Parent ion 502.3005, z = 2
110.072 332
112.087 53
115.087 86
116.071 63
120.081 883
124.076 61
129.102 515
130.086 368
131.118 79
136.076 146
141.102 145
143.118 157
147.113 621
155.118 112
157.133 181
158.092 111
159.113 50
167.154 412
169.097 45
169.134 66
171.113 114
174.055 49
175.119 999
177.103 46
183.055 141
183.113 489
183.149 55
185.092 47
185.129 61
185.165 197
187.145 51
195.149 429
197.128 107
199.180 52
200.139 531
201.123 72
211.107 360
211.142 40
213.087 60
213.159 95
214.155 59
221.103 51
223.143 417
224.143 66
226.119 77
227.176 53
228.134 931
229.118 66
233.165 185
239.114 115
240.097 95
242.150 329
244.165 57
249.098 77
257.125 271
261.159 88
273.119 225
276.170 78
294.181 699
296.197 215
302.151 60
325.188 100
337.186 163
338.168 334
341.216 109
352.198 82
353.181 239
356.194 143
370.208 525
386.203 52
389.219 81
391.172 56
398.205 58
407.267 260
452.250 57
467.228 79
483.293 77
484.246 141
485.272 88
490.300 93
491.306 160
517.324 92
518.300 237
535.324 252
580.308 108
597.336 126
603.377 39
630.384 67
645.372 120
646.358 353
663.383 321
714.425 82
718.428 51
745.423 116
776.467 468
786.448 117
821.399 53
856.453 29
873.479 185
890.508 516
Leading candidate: INIQQLFK
Conf.: confident
Could also be: none
PTMs: none; Elemental formula: C47H78N12O12; Calculated monoisotopic mass: 1002.5862 Da; Error: +0.2 ppm; Bond coverage: 7 of 7; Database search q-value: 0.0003; Observed mass: 1002.586 Da; Order not shown by the fragments: none
Fragment annotation:
120.081 imm F
129.102 y1-H2O
130.086 y1-NH3
147.113 y1
200.139 a2
211.107 b2-NH3
228.134 b2
276.170 y2-H2O
294.181 y2
341.216 b3
356.194 int NIQ
370.208 int IQQ
389.219 int QLF
407.267 y3
452.250 b4-NH3
483.293 int IQQL
518.300 y4-NH3
535.324 y4
580.308 b5-NH3
597.336 b5
646.358 y5-NH3
663.383 y5
776.467 y6
873.479 y7-NH3
890.508 y7

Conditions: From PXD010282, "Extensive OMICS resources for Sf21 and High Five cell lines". Species in the dataset: Spodoptera frugiperda and Trichoplusia ni. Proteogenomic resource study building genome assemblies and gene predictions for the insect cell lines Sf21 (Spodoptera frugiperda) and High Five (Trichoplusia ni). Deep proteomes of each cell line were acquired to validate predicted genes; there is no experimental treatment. Recorded for this sample: strain: Sf21; material: cells; extract: tryptic peptides, high pH reversed-phase prefractionated; method: MaxQuant Andromeda peak list, HCD FTMS. Proteins were digested with trypsin. Multiply charged fragments may be listed at their singly charged m/z, since the data were charge-deconvoluted.